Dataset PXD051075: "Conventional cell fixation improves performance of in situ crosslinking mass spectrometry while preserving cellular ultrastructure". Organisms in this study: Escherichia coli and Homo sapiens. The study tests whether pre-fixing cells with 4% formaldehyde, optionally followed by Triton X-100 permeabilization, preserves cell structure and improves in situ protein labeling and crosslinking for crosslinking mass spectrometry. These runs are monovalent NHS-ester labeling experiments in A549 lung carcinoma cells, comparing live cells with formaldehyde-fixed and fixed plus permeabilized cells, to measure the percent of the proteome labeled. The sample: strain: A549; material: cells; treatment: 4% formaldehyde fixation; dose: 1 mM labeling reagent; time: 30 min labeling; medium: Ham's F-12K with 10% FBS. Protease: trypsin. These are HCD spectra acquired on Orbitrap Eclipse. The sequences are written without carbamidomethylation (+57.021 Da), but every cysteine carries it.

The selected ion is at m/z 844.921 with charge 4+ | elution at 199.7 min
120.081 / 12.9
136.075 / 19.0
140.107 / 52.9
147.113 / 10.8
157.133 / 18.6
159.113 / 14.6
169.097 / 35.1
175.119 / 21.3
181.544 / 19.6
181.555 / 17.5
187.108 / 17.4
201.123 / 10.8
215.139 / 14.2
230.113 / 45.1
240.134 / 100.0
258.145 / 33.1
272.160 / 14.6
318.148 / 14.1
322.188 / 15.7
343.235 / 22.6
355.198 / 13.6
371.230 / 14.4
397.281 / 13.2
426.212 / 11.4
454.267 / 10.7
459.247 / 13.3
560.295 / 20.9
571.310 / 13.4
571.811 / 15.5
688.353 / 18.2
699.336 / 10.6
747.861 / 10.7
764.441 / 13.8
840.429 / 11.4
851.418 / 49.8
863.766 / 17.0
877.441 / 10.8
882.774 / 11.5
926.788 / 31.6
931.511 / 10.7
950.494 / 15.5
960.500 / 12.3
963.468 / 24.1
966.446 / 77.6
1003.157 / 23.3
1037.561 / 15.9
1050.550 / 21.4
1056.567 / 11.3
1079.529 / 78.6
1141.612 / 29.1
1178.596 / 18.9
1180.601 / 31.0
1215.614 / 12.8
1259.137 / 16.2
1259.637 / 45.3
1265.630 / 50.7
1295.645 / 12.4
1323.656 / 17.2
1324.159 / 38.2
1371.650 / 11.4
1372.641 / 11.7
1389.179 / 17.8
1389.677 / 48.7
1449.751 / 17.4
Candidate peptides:
- VSALTQMESACVSIHEALK(prop)SVIDYQTHFR	90%
Modified residues: propionylation on K19; Calculated mass: 3375.6591 Da; Share of listed intensity explained: 68%; Bond coverage: 20 of 28; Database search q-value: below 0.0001; Stretches of unproven order: V1-S2, T5-Q6, A10-V12, S13-I14, H15-L18
Fragment annotation: 120.08 -> imm. F | 136.08 -> imm. Y | 159.11 -> a2 | 169.10 -> b2-H2O | 175.12 -> y1 | 187.11 -> b2 | 201.12 -> internal-SI | 215.14 -> internal-LT | 230.11 -> internal-TQ | 240.13 -> b3-H2O | 258.15 -> b3 | 272.16 -> internal-K(prop)S | 322.19 -> y2 | 343.24 -> a4 | 371.23 -> b4 | 426.21 -> y6^2 | 454.27 -> b5-H2O | 459.25 -> y3 | 560.30 -> y4 | 688.35 -> y5 | 840.43 -> precursor-H2O^4 | 851.42 -> y6 | 882.77 -> y22^3 | 950.49 -> y15^2 | 966.45 -> y7 | 1050.55 -> y17^2 | 1079.53 -> y8 | 1178.60 -> y9 | 1215.61 -> y20^2 | 1259.14 -> y21^2 | 1259.64 -> y21^2 M+1 | 1265.63 -> y10 | 1323.66 -> y22^2 | 1324.16 -> y22^2 M+1 | 1389.18 -> y23^2 | 1389.68 -> y23^2 M+1 | 1449.75 -> y11